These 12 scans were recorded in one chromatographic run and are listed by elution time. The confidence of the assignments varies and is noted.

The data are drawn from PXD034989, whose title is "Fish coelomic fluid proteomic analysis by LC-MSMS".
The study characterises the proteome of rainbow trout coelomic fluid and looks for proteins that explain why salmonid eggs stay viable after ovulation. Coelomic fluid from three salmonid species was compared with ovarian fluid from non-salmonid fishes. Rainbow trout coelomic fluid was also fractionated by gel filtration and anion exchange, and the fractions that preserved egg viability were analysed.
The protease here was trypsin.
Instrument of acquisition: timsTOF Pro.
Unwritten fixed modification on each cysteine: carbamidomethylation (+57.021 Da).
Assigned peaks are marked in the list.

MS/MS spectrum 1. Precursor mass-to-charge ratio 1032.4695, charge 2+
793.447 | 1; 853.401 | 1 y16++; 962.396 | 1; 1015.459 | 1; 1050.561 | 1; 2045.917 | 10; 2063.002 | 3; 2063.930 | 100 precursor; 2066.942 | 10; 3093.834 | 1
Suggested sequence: EAGTHETTAINTDTTDTGTK (possible, 60%)

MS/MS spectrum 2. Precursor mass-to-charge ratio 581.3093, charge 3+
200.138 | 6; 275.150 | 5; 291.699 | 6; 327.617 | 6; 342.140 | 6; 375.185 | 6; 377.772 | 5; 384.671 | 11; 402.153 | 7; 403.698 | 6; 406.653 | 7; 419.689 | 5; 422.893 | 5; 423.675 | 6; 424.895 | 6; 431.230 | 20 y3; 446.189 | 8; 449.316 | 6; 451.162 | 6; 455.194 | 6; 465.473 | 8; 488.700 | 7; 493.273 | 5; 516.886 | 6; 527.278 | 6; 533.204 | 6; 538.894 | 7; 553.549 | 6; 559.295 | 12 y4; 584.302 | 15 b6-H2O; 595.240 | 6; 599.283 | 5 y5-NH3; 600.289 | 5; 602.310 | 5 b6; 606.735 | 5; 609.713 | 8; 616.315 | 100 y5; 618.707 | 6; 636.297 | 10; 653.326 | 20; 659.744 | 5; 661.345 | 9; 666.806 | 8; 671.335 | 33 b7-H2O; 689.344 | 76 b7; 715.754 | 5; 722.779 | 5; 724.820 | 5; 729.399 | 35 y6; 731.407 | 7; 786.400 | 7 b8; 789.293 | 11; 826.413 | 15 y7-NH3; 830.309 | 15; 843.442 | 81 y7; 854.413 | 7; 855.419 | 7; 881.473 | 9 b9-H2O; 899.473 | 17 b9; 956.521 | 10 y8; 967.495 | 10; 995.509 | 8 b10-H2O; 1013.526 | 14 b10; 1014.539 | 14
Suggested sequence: KEISGSSPINLGQQQR (confident, 99%)

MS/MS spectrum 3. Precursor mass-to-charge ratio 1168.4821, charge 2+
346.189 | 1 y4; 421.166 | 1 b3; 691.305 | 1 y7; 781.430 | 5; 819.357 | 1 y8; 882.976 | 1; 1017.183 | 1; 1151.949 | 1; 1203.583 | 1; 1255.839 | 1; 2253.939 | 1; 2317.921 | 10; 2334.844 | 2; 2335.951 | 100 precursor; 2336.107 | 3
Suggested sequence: QEYVM[+15.9949]NENGCIYQEESGGGR (possible, 60%)

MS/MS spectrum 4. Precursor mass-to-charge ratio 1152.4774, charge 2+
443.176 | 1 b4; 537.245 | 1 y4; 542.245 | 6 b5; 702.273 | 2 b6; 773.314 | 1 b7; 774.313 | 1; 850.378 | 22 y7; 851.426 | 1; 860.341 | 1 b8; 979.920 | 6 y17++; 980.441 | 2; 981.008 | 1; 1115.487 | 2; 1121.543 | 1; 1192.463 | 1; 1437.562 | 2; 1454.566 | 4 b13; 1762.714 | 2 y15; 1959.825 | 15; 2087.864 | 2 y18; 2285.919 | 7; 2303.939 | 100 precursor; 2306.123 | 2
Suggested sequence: TDEPVCASDNTTYPSECVMK (probable, 90%)

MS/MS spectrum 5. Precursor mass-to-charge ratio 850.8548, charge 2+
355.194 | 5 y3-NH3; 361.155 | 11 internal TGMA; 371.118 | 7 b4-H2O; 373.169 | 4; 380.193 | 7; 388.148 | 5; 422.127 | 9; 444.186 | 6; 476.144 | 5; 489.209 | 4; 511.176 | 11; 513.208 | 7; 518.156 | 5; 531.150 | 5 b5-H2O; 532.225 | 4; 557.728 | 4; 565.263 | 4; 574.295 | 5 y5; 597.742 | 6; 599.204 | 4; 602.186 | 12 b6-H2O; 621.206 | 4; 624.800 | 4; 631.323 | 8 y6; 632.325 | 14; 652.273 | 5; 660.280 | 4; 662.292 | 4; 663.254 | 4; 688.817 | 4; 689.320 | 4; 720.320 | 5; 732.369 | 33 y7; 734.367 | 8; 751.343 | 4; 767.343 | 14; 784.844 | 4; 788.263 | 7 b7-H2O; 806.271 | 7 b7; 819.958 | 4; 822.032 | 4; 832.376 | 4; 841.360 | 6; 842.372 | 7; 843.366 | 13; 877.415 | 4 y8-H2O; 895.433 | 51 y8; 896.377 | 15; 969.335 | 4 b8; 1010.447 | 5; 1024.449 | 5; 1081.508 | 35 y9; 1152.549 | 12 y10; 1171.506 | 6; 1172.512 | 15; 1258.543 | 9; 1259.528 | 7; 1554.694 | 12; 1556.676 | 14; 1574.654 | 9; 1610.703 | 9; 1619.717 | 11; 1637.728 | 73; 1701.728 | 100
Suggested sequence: EDGSCAWYTGMAQPK (probable, 90%)
Looks chimeric with: M[+15.9949]PQASFQEMAGM[+15.9949]VDK (2+, m/z 851.37): b4 444.186, y5 565.263, y7 767.343, y8 896.377, y10 1171.506, y11 1258.543, y14 1554.694

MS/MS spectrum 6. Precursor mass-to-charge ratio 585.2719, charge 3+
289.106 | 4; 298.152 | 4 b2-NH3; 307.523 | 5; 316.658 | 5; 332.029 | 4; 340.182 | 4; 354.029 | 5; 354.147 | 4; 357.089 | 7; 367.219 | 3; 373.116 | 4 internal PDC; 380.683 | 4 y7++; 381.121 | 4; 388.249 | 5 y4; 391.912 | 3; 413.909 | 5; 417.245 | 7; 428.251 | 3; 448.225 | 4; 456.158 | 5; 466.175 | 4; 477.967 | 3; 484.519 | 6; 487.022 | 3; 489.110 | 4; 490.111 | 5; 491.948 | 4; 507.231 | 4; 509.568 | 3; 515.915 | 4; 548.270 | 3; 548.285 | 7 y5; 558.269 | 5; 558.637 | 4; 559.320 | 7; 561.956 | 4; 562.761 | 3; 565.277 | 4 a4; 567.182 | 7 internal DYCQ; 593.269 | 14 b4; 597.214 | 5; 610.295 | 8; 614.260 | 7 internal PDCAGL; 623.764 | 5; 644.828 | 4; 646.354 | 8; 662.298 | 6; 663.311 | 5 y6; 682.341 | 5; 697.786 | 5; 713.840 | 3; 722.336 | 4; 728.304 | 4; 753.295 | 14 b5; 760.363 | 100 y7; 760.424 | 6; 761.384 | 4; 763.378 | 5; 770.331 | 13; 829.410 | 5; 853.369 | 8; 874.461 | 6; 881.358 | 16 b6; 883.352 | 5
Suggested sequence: KWDYCQIPDCAGLK (confident, 99%)

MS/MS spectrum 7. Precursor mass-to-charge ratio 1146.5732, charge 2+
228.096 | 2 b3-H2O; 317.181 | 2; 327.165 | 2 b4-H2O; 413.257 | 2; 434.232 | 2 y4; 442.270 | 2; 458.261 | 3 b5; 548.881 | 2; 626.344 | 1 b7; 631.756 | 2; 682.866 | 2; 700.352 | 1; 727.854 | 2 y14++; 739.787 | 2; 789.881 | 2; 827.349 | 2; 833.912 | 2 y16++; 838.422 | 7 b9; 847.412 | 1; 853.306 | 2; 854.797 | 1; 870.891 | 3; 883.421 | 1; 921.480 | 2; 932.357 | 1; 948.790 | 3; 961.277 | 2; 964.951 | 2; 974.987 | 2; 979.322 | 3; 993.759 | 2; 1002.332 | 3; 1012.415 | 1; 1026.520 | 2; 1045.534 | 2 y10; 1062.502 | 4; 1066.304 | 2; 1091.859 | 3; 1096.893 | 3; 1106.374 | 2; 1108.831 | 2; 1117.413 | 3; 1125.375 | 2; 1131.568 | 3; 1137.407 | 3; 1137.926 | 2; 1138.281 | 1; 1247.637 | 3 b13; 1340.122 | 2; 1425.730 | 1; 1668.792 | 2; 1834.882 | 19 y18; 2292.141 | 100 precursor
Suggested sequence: SASVIPAPDPPSQPGTNLESTAR (possible, 60%)

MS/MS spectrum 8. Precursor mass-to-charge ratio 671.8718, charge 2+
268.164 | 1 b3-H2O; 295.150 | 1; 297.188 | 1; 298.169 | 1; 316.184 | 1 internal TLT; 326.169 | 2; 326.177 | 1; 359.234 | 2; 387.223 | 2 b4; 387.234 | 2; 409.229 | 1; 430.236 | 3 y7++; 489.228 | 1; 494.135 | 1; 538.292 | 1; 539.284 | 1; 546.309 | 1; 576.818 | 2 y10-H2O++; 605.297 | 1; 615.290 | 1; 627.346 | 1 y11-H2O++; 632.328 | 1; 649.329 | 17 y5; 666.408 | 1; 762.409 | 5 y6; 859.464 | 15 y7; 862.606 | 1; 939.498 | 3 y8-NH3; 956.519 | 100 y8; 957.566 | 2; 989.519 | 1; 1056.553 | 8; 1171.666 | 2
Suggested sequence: ATLTPPLPETFR (probable, 90%)

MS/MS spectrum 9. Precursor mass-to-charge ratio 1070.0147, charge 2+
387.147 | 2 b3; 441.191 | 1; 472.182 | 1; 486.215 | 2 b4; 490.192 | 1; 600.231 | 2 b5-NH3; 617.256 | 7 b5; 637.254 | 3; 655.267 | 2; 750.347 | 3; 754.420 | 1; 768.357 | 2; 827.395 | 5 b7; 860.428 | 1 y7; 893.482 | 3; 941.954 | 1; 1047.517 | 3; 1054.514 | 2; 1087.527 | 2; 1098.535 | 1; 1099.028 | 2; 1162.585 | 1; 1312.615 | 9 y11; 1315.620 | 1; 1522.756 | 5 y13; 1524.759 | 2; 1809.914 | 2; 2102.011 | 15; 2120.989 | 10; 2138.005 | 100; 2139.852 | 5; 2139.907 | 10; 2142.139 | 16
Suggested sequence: QEEVMPLPEPEPVTECVR (probable, 90%)

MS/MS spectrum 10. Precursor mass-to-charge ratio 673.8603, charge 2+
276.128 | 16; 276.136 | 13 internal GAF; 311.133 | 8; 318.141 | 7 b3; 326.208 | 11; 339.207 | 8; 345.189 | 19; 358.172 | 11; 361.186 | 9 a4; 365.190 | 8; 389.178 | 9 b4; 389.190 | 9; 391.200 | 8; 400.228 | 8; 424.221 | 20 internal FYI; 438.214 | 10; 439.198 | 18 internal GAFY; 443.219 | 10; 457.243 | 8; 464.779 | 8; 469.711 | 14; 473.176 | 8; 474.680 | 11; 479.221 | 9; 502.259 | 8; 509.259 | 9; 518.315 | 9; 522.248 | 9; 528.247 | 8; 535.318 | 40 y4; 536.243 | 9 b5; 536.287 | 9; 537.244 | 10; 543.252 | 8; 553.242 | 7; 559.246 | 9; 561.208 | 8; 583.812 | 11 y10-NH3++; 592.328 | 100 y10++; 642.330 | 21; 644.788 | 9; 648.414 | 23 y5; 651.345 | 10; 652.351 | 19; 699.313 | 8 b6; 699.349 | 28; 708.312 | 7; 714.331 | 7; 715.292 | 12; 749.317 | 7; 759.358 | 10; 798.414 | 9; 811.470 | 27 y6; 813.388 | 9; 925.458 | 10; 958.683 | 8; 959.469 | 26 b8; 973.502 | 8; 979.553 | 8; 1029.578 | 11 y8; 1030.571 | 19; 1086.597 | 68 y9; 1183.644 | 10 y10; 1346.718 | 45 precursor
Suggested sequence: YPGAFYIFQIK (confident, 99%)

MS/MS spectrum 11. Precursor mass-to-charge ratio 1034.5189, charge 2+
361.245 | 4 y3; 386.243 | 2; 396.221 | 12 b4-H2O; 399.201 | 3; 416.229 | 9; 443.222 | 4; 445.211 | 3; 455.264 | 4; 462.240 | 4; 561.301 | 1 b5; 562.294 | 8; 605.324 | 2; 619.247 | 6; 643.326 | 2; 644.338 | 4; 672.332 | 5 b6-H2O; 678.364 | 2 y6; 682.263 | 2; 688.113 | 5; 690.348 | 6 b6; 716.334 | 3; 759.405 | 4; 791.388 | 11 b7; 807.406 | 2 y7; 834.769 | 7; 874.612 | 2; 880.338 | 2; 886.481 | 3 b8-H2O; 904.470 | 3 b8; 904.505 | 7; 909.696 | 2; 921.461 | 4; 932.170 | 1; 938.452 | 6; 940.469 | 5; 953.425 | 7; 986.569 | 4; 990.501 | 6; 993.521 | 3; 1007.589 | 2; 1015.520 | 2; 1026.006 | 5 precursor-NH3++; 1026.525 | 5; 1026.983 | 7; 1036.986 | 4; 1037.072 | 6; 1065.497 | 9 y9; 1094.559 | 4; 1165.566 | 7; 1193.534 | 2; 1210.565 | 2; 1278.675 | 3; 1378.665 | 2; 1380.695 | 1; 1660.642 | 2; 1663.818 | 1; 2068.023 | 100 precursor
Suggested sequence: VQSVFETIVEEEESTLTK (probable, 90%)

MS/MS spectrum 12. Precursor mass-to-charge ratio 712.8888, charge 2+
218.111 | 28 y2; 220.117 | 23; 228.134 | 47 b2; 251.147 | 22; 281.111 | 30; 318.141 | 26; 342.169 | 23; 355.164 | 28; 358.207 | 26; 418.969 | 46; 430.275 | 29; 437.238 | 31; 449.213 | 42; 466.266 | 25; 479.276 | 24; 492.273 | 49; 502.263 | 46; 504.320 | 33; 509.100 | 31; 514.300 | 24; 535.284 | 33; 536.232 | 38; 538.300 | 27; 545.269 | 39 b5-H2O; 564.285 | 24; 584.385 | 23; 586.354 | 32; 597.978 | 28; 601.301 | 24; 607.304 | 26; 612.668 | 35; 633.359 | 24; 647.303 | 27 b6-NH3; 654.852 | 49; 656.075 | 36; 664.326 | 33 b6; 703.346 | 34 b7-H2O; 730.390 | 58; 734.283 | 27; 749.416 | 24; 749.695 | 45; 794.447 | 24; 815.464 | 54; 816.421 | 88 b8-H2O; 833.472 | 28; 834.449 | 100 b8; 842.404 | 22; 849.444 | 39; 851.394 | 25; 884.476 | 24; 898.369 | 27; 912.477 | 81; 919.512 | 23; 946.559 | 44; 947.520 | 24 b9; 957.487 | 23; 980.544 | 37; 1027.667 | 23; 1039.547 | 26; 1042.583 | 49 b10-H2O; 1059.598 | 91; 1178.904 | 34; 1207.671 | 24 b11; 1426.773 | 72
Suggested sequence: NLSTFTGILLFAQ (probable, 90%)